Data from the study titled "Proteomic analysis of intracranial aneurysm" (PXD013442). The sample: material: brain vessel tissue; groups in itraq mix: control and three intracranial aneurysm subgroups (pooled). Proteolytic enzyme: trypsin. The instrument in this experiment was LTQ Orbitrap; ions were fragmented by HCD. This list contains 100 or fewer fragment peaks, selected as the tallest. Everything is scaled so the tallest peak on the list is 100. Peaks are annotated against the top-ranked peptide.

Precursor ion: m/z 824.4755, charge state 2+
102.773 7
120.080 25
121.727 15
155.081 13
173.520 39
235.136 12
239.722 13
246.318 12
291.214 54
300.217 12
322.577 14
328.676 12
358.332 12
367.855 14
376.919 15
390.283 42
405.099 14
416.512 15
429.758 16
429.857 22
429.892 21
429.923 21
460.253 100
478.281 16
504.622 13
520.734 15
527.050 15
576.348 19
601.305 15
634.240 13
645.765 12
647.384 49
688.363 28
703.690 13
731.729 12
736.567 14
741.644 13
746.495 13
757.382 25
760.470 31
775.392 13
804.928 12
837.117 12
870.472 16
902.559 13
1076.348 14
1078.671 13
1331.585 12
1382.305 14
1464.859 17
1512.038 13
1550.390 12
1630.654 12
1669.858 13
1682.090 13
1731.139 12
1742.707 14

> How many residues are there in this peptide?
A total of 12 residues.

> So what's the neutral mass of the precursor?
1646.936 Da, where the mass equals 2 times (m/z − 1.00728).

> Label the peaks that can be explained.
291.214 -> y1, 390.283 -> y2, 576.348 -> y3, 647.384 -> y4, 760.470 -> y5, 460.253 -> b3, 688.363 -> b5, 775.392 -> b6, 757.382 -> b6-H2O, 870.472 -> b7-H2O

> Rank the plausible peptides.
  [iTRAQ4plex]-SLDLDSIIAE[Carbamidomethyl]VK[iTRAQ4plex] (high)

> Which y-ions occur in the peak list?
y1, y2, y3, y4 and y5.